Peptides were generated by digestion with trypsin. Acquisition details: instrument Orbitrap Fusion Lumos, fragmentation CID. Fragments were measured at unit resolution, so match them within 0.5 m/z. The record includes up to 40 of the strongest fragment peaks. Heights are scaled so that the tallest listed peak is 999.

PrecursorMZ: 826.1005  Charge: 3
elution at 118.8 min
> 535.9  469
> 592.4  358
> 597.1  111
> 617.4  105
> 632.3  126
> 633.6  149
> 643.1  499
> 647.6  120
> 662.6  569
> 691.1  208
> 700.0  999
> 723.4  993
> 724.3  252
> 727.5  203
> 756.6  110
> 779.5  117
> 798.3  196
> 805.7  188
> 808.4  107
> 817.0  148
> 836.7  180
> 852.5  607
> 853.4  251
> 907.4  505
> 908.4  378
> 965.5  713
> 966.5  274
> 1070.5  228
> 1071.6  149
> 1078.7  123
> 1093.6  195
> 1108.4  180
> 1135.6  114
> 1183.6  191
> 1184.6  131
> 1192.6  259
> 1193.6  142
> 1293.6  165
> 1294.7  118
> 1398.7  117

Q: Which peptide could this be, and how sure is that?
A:
1. (+229.16)-C(+57.02)LEFQYLTGGLIEPQVHSR, very strong, 99%

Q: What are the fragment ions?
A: 700.0 -> b10^2; 723.4 -> y6; 965.5 -> y8; 852.5 -> y7; 662.6 -> b9-H2O^2; 907.4 -> b5; 535.9 -> b6^2; 908.4 -> b5+i; 592.4 -> b7^2; 966.5 -> y8+i; 1192.6 -> y11; 724.3 -> y6+i; 853.4 -> y7+i; 1070.5 -> b6; 1183.6 -> b7; 1108.4 -> b17^2; 1293.6 -> y12; 1071.6 -> b6+i; 1193.6 -> y11+i; 1184.6 -> b7+i; 632.3 -> b3; 1078.7 -> y9; 647.6 -> y12^2; 1294.7 -> y12+i; 1398.7 -> b10; 779.5 -> b4; 1135.6 -> y10; 597.1 -> y11^2; 756.6 -> b11^2

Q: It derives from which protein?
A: Isoform 3 of Dystonin (DST, Q03001-3), residues 2555 to 2573.

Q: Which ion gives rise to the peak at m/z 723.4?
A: m/z 723.4 is labelled y6, which refers to the last 6 residues (PQVHSR), charge 1+.

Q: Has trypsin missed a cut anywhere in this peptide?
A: None were missed.

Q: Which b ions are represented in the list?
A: b3, b4, b5, b6, b7, b10, b11 and b17.